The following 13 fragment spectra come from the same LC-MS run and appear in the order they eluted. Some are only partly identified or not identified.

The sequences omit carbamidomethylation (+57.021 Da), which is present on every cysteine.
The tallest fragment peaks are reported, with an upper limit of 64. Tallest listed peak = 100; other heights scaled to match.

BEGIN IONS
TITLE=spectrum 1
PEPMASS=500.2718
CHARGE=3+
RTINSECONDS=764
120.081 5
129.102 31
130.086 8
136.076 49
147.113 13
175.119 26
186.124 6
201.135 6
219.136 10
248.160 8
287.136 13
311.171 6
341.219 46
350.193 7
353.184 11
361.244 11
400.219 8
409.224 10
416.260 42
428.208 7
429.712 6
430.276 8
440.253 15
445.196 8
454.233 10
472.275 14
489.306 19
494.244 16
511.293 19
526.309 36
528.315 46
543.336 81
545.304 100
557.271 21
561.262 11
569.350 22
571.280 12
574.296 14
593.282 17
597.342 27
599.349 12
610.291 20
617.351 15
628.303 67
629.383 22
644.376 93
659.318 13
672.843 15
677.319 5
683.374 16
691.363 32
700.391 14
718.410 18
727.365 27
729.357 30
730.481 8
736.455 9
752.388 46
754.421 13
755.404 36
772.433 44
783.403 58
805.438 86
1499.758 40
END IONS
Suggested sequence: GKEAGAGGVQVEAVAR - 0.99
Precursor error: +2.4 ppm
Ions assigned: 175.119 y1, 186.124 b2, 416.260 y4, 545.304 y5, 571.280 b7, 610.291 b8-H2O, 628.303 b8, 644.376 y6, 727.365 b9, 754.421 y7-H2O, 755.404 y7-NH3, 772.433 y7

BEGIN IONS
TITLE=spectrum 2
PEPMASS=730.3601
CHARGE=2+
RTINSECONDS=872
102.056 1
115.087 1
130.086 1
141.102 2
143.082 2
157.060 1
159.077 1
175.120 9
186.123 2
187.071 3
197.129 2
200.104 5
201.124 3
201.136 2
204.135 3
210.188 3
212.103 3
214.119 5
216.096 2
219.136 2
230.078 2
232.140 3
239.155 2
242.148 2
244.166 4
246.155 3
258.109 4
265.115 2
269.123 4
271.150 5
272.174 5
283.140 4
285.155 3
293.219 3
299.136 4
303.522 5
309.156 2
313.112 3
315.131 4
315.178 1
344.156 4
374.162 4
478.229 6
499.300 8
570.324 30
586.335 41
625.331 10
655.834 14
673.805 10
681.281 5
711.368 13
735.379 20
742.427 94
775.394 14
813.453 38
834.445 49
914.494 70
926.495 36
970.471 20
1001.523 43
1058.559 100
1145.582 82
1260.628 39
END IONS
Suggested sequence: GAADSGSTAGVSGPLGR - 0.99
Precursor error: -0.4 ppm
Ions assigned: 115.087 internal AA-CO, 143.082 internal AA, 159.077 internal AD-CO, 175.120 y1, 187.071 internal AD, 200.104 b3, 232.140 y2, 258.109 internal AAD, 315.131 b4, 499.300 y5, 586.335 y6, 742.427 y8, 813.453 y9, 914.494 y10, 1001.523 y11, 1058.559 y12, 1145.582 y13, 1260.628 y14

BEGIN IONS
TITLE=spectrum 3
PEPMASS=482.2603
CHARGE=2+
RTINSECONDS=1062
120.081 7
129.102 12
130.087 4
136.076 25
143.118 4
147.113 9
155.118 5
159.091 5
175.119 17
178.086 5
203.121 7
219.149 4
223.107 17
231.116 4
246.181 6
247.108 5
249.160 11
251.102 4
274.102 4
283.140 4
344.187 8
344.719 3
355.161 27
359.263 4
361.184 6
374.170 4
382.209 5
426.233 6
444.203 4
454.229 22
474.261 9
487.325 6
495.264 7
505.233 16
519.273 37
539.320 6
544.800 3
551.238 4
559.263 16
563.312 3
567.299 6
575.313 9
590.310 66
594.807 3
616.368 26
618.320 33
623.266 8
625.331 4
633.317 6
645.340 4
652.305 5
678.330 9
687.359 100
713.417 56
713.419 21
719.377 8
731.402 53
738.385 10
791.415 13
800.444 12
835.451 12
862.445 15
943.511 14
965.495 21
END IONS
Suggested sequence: YSPEQVLK - 0.90
Precursor error: -1.3 ppm
Ions assigned: 129.102 y1-H2O, 130.087 y1-NH3, 136.076 imm Y, 147.113 y1, 223.107 a2, 251.102 b2, 359.263 y3, 487.325 y4, 616.368 y5, 713.419 y6, 800.444 y7

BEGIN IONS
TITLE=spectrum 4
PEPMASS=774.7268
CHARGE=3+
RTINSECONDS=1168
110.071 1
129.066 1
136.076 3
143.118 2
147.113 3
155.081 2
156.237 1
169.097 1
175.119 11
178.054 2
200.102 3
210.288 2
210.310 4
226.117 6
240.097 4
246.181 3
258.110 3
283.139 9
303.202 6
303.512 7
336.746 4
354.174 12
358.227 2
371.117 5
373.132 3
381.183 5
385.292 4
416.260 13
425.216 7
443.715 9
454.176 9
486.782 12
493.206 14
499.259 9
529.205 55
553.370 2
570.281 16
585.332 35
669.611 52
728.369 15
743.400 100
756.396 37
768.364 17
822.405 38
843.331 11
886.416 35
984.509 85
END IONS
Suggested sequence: GAGEALASEQAPGAGAAAVGTPAAAQK - 0.60
Ions assigned: 129.066 b2, 147.113 y1, 200.102 internal AGA, 226.117 internal APG, 283.139 internal PGAG, 354.174 internal QAPG, 425.216 internal PGAGAA, 499.259 b6, 570.281 b7, 585.332 y6, 743.400 y8, 768.364 b9-H2O

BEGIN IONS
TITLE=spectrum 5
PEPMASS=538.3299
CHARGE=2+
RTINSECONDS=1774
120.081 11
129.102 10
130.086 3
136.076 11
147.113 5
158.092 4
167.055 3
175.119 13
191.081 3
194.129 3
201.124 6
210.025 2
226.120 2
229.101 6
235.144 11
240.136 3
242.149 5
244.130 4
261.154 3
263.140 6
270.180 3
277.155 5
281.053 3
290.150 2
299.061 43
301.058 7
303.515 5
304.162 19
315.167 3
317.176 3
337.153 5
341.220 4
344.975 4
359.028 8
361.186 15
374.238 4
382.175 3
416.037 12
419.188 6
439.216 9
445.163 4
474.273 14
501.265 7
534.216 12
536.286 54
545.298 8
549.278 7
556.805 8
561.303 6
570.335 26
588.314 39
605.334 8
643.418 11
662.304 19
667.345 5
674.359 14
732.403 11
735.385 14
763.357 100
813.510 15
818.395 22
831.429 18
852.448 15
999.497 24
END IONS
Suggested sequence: YVAVAVVINK - 0.90
Precursor error: +1.4 ppm
Ions assigned: 129.102 y1-H2O, 130.086 y1-NH3, 136.076 imm Y, 147.113 y1, 235.144 a2, 244.130 y2-NH3, 261.154 y2, 263.140 b2, 374.238 y3, 643.418 y6, 813.510 y8

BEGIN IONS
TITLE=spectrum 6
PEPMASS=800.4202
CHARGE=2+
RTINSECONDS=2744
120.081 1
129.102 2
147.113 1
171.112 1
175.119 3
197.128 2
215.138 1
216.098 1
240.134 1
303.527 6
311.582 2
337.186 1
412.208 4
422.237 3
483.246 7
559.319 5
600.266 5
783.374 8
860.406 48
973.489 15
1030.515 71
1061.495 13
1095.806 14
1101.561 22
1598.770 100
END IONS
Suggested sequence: LGLTNAGLGEDAEALR - 0.90
Precursor error: -0.3 ppm
Ions assigned: 171.112 b2, 175.119 y1, 197.128 internal LT-H2O, 215.138 internal LT, 216.098 internal TN, 559.319 y5, 860.406 y8, 973.489 y9, 1030.515 y10, 1101.561 y11

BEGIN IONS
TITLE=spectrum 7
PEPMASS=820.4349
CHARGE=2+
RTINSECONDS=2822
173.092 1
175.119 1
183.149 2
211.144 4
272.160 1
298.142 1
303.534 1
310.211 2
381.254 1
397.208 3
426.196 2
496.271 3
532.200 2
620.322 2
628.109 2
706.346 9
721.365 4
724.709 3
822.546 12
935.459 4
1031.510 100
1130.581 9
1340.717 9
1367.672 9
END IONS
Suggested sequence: ADIPIVPLDGSGGSSVR - 0.90
Precursor error: -1.5 ppm
Ions assigned: 175.119 y1, 183.149 internal IP-CO, 211.144 internal IP, 272.160 a3, 310.211 internal PIV, 397.208 b4, 706.346 y8, 1031.510 y11, 1130.581 y12, 1340.717 y14

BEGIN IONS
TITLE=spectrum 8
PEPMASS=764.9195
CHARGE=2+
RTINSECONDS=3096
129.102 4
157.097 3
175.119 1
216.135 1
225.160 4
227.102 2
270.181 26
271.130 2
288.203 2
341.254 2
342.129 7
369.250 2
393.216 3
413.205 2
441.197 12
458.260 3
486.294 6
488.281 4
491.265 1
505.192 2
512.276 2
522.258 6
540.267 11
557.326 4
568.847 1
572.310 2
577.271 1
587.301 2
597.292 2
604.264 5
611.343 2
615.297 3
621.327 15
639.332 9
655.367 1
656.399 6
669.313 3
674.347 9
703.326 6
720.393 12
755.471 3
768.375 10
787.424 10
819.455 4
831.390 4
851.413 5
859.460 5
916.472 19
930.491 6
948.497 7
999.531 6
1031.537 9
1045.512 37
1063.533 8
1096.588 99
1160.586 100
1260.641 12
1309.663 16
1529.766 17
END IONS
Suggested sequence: GVLVPDEVVVEM[+15.9949]VK - 0.99
Precursor error: +1.7 ppm
Ions assigned: 129.102 a2, 157.097 b2, 270.181 b3, 341.254 a4, 342.129 internal PDE, 369.250 b4, 393.216 y3, 441.197 internal VPDE, 458.260 y4-CH4SO, 522.258 y4, 540.267 internal PDEVV, 557.326 y5-CH4SO, 621.327 y5, 639.332 internal PDEVVV, 656.399 y6-CH4SO, 720.393 y6, 930.491 y8-H2O, 948.497 y8, 999.531 y9-CH4SO, 1045.512 y9-H2O, 1063.533 y9, 1096.588 y10-CH4SO, 1160.586 y10

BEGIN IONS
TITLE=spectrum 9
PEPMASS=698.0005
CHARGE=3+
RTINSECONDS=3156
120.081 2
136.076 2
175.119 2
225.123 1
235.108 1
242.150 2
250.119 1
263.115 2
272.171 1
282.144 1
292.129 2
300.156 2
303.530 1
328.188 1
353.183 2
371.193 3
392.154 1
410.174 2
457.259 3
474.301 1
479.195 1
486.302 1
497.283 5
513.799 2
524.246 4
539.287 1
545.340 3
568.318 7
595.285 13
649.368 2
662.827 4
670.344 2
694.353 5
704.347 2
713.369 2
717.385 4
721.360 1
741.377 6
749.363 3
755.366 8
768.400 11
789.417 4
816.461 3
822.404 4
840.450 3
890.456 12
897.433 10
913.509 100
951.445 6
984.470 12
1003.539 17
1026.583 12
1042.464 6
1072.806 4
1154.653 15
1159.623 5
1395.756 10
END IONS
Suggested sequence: DADPEKVSEAVEQVAYADR - 0.90
Precursor error: +1.9 ppm
Ions assigned: 136.076 imm Y, 175.119 y1, 524.246 y4, 595.285 y5, 694.353 y6, 749.363 b14 2+, 755.366 b7, 822.404 y7, 951.445 y8, 1042.464 b10

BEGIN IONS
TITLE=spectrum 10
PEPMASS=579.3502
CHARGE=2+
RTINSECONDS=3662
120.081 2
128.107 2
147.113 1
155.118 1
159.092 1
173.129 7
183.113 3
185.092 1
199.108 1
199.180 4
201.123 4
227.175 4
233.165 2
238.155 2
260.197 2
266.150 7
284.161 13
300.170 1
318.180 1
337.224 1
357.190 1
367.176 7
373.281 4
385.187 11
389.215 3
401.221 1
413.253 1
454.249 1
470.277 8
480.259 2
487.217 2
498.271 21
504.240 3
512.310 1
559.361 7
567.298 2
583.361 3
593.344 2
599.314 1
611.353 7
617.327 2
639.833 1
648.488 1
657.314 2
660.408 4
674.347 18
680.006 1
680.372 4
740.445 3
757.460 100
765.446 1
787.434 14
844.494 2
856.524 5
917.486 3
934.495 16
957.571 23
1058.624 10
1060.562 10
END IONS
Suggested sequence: VTTVPTWLLK - 0.99
Precursor error: +0.2 ppm
Ions assigned: 147.113 y1, 159.092 imm W, 173.129 a2, 183.113 b2-H2O, 199.108 internal PT, 199.180 internal LL-CO, 201.123 b2, 227.175 internal LL, 260.197 y2, 284.161 b3-H2O, 300.170 internal WL, 367.176 internal PTW-H2O, 373.281 y3, 385.187 internal PTW, 401.221 internal TWL, 413.253 internal WLL, 498.271 internal PTWL, 559.361 y4, 611.353 internal PTWLL, 660.408 y5, 757.460 y6, 856.524 y7, 957.571 y8, 1058.624 y9

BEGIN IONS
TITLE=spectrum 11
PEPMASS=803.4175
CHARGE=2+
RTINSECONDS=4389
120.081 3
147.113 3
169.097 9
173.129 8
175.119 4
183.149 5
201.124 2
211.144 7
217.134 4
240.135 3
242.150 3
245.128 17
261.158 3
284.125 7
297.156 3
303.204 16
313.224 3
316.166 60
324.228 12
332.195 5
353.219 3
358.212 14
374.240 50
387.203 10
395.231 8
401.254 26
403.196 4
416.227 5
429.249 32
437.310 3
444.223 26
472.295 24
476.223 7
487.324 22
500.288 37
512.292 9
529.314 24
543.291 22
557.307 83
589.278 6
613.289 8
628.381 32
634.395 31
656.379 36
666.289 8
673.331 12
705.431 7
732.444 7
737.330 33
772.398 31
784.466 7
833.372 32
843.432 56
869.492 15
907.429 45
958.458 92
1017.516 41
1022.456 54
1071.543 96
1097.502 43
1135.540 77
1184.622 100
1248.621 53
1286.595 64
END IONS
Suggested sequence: FPILLDAVASEM[+15.9949]QR - 0.99
Precursor error: -1.7 ppm
Ions assigned: 120.081 imm F, 175.119 y1, 217.134 a2, 245.128 b2, 358.212 b3, 666.289 y5, 737.330 y6, 772.398 y7-CH4SO, 843.432 y8-CH4SO, 907.429 y8, 958.458 y9-CH4SO, 1022.456 y9, 1071.543 y10-CH4SO, 1135.540 y10, 1184.622 y11-CH4SO, 1248.621 y11

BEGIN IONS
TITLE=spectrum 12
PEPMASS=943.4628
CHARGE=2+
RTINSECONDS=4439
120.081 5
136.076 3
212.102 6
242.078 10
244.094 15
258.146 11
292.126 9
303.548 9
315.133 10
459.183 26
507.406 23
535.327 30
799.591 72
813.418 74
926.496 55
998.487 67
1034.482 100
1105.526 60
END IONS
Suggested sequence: GSDQAVTATELYDFIQK - 0.90
Precursor error: +0.3 ppm
Ions assigned: 120.081 imm F, 136.076 imm Y, 242.078 b3-H2O, 258.146 y2-NH3, 459.183 b5, 535.327 y4, 813.418 y6, 926.496 y7

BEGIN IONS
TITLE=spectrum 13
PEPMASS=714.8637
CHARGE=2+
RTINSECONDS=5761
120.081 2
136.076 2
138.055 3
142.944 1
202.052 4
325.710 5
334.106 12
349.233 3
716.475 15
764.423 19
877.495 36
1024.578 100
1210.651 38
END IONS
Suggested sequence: AM[+15.9949]DAFLLESIFR - 0.90
Precursor error: +0.7 ppm
Ions assigned: 120.081 imm F, 334.106 b3, 764.423 y6, 1024.578 y8, 1210.651 y10

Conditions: organism=Chlamydomonas reinhardtii. The study examines how UV-B exposure changes the proteome of the green alga Chlamydomonas reinhardtii, with attention to photoprotection and light-harvesting complex proteins. Cells were exposed to UV-B or kept under a UV-B-blocking filter, both under dim white light, for 16 h, in three biological replicates each. Sample conditions: material: cells, membrane-enriched pellet; treatment: control (UV-B blocked); time: 16 h; medium: High Salt Medium. Enzyme: trypsin. Acquired on Q Exactive HF.